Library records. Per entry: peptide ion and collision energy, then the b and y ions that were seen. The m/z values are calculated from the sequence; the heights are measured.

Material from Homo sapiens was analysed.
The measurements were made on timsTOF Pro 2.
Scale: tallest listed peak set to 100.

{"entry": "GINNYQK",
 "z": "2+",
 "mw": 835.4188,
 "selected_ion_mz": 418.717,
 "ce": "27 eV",
 "masses": [275.171, 285.156, 399.199, 438.235, 552.278, 562.262, 666.321],
 "heights": [17, 10, 3, 15, 30, 6, 100],
 "annotation": ["y2", "b3", "b4", "y3", "y4", "b5", "y5"]}

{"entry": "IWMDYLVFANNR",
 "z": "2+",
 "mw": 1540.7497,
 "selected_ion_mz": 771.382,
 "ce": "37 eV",
 "masses": [300.171, 403.205, 431.211, 474.242, 546.238, 621.310, 720.379, 822.385, 833.463],
 "heights": [66, 100, 89, 68, 41, 62, 59, 91, 57],
 "annotation": ["b2", "y3", "b3", "y4", "b4", "y5", "y6", "b6", "y7"]}

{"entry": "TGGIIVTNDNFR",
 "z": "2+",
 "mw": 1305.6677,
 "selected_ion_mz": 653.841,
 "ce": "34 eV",
 "masses": [216.098, 329.182, 436.230, 442.266, 541.334, 551.257, 642.382, 665.300, 766.348, 865.416, 978.500, 1205.627],
 "heights": [7, 100, 26, 16, 23, 20, 29, 53, 78, 67, 74, 15],
 "annotation": ["b3", "b4", "y3", "b5", "b6", "y4", "b7", "y5", "y6", "y7", "y8", "y11"]}